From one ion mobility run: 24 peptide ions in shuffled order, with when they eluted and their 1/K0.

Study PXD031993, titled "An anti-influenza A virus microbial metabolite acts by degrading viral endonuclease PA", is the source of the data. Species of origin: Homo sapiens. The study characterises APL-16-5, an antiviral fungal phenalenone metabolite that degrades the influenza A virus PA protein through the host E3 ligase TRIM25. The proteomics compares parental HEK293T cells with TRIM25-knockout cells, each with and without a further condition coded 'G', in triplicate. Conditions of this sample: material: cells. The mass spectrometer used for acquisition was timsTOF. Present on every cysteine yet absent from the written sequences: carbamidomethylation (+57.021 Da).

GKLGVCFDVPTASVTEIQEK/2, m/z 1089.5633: 57.9 min, 1/K0 1.255
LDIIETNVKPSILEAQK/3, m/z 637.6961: 56.1 min, 1/K0 0.859
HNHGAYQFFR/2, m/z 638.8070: 21.5 min, 1/K0 0.944
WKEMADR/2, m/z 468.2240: 9.7 min, 1/K0 0.824
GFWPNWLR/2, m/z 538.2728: 78.2 min, 1/K0 0.859
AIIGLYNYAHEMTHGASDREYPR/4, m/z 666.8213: 48.2 min, 1/K0 0.932
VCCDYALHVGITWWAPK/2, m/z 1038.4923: 72.8 min, 1/K0 1.221
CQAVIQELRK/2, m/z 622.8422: 21.0 min, 1/K0 0.941
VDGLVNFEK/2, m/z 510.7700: 39.9 min, 1/K0 0.849
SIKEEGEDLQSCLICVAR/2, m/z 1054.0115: 51.6 min, 1/K0 1.202
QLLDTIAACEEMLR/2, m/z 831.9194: 71.1 min, 1/K0 1.099
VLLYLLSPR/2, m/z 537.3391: 70.2 min, 1/K0 0.909
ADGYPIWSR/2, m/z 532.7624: 40.8 min, 1/K0 0.856
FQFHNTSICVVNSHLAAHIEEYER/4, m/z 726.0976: 53.1 min, 1/K0 0.975
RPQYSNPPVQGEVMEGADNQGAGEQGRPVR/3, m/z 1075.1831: 27.3 min, 1/K0 1.077
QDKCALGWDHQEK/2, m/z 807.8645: 13.8 min, 1/K0 1.048
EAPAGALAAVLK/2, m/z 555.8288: 57.3 min, 1/K0 0.877
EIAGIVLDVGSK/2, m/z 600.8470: 56.6 min, 1/K0 0.912
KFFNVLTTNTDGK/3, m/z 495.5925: 41.2 min, 1/K0 0.765
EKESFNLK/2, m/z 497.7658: 14.4 min, 1/K0 0.859
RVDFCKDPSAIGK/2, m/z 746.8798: 19.4 min, 1/K0 1.040
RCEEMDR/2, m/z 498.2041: 6.6 min, 1/K0 0.827
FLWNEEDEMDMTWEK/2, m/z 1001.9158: 76.2 min, 1/K0 1.160
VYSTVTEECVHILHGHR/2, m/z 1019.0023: 27.2 min, 1/K0 1.252